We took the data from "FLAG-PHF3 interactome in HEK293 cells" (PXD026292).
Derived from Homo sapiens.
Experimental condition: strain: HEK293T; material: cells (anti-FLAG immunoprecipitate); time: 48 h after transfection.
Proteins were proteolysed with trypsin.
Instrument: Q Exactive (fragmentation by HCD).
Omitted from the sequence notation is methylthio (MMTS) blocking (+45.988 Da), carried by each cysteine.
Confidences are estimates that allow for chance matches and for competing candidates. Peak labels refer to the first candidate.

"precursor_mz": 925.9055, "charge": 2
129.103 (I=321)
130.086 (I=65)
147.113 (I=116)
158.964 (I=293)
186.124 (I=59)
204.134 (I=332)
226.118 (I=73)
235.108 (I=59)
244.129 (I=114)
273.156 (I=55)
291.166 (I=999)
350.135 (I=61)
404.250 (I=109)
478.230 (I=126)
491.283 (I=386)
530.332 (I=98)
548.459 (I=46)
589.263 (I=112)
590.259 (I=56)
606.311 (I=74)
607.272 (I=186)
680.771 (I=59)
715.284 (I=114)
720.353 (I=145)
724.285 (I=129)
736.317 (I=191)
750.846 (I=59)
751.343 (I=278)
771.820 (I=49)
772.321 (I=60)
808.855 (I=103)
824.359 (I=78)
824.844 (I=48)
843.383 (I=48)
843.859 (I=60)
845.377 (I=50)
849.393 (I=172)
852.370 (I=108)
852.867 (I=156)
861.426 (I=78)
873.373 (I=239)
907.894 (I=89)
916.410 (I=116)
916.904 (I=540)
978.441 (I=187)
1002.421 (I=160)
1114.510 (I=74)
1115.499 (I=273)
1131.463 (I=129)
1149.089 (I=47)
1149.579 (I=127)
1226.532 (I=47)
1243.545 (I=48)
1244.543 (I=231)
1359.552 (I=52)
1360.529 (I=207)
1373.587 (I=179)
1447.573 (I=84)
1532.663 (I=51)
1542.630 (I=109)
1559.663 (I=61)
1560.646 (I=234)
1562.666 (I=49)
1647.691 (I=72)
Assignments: 147.113 = y1 | 204.134 = y2 | 291.166 = y3 | 404.250 = y4 | 491.283 = y5 | 606.311 = y6 | 720.353 = y7 | 849.393 = y8 | 978.441 = y9 | 1115.499 = y10 | 1244.543 = y11 | 1373.587 = y12 | 751.343 = y13++ | 808.855 = y14++ | 852.370 = y15++ | 235.108 = b2 | 350.135 = b3 | 478.230 = b4 | 607.272 = b5 | 736.317 = b6 | 873.373 = b7 | 1002.421 = b8 | 1131.463 = b9 | 1360.529 = b11 | 680.771 = b11++ | 1447.573 = b12 | 724.285 = b12++ | 1560.646 = b13 | 1647.691 = b14 | 129.103 = y1-H2O | 130.086 = y1-NH3 | 186.124 = y2-H2O | 273.156 = y3-H2O | 1226.532 = y11-H2O | 589.263 = b5-H2O | 715.284 = b12-H2O++ | 1542.630 = b13-H2O | 771.820 = b13-H2O++ | 772.321 = b13-NH3++ | 843.859 = b15-H2O++ | 845.377 = a7 | 916.904 = p-H2O++ | 244.129 = int DK | 852.867 = y15++ M+1
Suggested sequence: FSDKEEHEQ[+0.9840]NDSISGK
Probability correct: 0.98
Modifications: deamidation on Q9
Theoretical neutral mass: 1849.7966 Da
Observed mass: 1849.796 Da
Residues whose order the peaks leave open: none